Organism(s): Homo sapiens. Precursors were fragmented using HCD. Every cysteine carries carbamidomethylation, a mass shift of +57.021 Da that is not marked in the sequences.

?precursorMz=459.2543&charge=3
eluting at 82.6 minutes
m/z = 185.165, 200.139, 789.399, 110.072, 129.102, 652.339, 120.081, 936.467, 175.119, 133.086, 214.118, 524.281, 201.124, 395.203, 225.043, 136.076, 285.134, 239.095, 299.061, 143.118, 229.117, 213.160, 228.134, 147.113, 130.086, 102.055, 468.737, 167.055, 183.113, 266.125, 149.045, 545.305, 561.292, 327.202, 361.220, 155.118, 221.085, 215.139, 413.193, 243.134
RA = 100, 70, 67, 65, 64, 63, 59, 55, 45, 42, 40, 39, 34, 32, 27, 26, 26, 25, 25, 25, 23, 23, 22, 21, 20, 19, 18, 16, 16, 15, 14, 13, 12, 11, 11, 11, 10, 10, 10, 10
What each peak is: 175.119 (y1 +R), 361.220 (y3 +SV), 524.281 (y4 +Y), 652.339 (y5 +Q), 789.399 (y6 +H), 395.203 (y6^2), 936.467 (y7 +F), 468.737 (y7^2), 213.160 (b2 +IV), 327.202 (b3 +N), 185.165 (a2), 200.139 (int. NI-CO), 214.118 (int. VN), 228.134 (int. NI), 266.125 (int. HQ), 285.134 (int. FH), 413.193 (int. FHQ), 110.072 (imm(H)), 120.081 (imm(F)), 136.076 (imm(Y))
First choice: IVNIFHQYSVR [99%]
Elemental formula: C64H98N18O16 | Calculated monoisotopic mass: 1374.7408 Da | Matched intensity: 65% | Protein match: Protein S100-A12 (S100A12, P80511) | Residues: 11-21 | Species: Homo sapiens | Precursor neutral mass: 1374.741 Da | Residues whose order the peaks leave open: I1-V2, S9-V10